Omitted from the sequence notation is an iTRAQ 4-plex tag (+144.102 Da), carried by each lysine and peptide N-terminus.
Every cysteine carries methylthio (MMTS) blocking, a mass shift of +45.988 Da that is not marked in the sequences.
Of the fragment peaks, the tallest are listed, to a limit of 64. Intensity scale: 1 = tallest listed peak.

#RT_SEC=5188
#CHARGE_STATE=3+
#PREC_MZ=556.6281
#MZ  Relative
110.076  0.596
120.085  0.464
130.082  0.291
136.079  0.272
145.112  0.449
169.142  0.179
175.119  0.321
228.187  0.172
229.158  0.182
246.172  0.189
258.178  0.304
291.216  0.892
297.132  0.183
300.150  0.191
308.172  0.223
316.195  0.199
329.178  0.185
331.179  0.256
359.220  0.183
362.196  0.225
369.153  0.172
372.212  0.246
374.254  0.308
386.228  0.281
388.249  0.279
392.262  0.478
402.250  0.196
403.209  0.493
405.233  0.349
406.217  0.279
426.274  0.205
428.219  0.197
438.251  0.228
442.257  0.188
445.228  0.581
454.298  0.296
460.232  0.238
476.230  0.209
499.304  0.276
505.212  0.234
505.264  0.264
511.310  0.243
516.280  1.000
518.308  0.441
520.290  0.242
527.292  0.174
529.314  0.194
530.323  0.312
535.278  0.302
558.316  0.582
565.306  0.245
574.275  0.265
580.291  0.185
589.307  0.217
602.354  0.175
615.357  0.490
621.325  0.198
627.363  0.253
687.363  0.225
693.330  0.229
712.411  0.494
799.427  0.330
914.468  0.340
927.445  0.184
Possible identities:
1) YHLPVDSPVLGNGR | 0.99
Modified residues: only the fixed ones
Formula: C72[13C]3H118N21[15N]O21
Monoisotopic mass: 1666.8913 Da
Matched intensity: 25%
Bonds covered: 9 of 13
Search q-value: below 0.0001
Protein's organism: Acidithiobacillus ferrooxidans
Precursor neutral mass: 1666.862 Da
Order not shown by the fragments: P4-V5, D6-S7, G11-G13
Fragment assignments: 175.119 (y1+); 308.172 (b1+); 403.209 (y4+); 445.228 (b2+); 516.280 (y5+); 530.323 (a3+); 558.316 (b3+); 615.357 (y6+); 712.411 (y7+); 914.468 (y9+)

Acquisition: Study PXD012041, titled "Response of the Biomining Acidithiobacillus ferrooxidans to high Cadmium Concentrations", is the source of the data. This sample is of Acidithiobacillus ferrooxidans ATCC 53993 origin. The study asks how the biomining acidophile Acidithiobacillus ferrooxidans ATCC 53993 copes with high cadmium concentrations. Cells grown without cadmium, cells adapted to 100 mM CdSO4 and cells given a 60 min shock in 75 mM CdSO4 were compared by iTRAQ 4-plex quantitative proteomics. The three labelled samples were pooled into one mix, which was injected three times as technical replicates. Conditions of this sample: strain: ATCC 53993; material: cells; itraq mix: control (114), adapted to 100 mM CdSO4 (115), 60 min shock in 75 mM CdSO4 (116). Proteins were digested with trypsin. Spectrometer: TripleTOF 5600.